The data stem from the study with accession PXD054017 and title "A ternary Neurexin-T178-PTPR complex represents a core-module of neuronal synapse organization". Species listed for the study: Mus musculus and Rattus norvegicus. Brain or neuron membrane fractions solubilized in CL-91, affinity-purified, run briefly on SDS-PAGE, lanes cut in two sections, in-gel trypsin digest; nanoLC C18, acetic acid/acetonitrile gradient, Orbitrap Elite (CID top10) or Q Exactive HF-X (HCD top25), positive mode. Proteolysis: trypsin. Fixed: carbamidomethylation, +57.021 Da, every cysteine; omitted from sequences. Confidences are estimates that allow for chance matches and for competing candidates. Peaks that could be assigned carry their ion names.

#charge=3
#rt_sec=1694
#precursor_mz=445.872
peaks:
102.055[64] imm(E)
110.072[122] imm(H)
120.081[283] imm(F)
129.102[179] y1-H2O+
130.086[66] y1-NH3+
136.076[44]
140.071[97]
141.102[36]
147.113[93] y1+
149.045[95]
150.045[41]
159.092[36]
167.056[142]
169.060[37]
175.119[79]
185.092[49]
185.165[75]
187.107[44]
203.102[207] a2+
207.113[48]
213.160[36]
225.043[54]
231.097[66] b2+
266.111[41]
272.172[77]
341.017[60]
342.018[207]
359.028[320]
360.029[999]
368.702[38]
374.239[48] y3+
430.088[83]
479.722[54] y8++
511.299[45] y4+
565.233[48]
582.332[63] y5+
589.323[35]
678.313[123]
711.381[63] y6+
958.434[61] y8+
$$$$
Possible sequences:
1) TEFSCEAHNIK | firm, 99%
PTMs: only the fixed ones; Elemental formula: C56H86N16O20S; Matched intensity: 32%; Bond coverage: 7 of 10; From protein: Tyrosine-protein kinase receptor TYRO3 (Tyro3, P55146); Protein positions: 189-199; Measured neutral mass: 1334.594 Da